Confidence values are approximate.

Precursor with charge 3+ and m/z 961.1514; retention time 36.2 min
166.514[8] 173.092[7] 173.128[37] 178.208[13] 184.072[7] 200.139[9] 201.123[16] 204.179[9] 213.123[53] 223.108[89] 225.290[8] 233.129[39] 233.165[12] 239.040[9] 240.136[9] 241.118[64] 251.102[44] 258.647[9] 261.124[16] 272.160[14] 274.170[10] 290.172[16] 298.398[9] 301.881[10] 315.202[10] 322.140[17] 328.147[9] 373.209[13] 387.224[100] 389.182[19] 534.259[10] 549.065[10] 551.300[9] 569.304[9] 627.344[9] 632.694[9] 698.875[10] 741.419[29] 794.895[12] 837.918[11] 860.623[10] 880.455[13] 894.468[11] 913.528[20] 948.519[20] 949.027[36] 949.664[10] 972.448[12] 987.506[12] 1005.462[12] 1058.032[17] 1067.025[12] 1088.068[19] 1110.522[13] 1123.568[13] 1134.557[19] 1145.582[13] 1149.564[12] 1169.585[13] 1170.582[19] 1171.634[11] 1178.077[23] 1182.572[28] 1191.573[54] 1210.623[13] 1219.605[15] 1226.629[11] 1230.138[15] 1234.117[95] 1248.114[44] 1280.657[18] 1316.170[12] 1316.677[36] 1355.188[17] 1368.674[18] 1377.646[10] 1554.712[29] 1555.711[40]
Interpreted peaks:
290.172 y2
387.224 y3
1171.634 y11
948.519 y17 2+
1230.138 y22 2+
1280.657 y23 2+
1316.170 y24 2+
251.102 b2
322.140 b3
1554.712 b14
1191.573 b22 2+
1248.114 b23 2+
272.160 y2-H2O
1182.572 b22-H2O 2+
223.108 a2
949.027 y17 2+ iso1
1316.677 y24 2+ iso1
1555.711 b14 iso1
Suggested sequence: SYATAVDYDVRPTDRPGMSVISIPE(me)K
Reliability: uncertain, 40%
Competing matches: anything else (uncertain, 60%)

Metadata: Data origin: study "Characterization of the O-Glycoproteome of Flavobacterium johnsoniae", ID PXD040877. Sample organism: Flavobacterium johnsoniae UW101. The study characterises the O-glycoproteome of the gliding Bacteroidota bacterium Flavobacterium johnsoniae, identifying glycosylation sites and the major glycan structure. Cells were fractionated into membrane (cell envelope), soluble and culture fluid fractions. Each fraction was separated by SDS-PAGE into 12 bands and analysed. Recorded for this sample: strain: UW101; extract: SDS-PAGE gel bands, trypsin digest. The peptides come from proteins digested with trypsin. Mass spectrometer used: Orbitrap Fusion Lumos.